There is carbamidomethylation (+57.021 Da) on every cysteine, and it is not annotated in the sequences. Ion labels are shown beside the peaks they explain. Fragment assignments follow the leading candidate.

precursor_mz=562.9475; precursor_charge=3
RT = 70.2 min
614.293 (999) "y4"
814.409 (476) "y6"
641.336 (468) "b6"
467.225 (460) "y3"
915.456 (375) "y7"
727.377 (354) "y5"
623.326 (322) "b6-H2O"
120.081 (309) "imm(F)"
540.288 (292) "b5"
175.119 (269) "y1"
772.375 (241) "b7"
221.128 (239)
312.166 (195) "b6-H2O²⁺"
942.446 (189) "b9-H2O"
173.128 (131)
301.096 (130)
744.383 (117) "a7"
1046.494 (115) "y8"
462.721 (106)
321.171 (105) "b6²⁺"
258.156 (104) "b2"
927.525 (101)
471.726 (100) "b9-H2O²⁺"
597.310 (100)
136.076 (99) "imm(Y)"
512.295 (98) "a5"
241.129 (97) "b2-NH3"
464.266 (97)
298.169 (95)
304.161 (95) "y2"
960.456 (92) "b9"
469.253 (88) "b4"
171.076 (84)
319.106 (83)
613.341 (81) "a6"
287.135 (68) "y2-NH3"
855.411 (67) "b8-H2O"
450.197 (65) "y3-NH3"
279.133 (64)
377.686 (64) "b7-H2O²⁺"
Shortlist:
- TRPNATMTSLFYER (0.99)
Modified residues: none
Precursor error: +0.7 ppm
Intensity explained: 84%
Bond coverage: 11 of 13
Protein match: Translation initiation factor eIF2B subunit gamma (A0A0F7SZ34)
Protein positions: 175-188
Taxon: Phaffia rhodozyma
Neutral mass: 1685.821 Da

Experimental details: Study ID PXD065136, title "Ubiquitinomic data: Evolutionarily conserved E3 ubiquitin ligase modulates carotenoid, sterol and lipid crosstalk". Sample origin: Phaffia rhodozyma. Recorded for this sample: strain: CBS 6938; material: cells; time: 12 h culture; extract: K-ε-GG ubiquitin remnant peptide enrichment. The digest was prepared with trypsin. MS instrument: Q Exactive HF-X | fragmentation: HCD.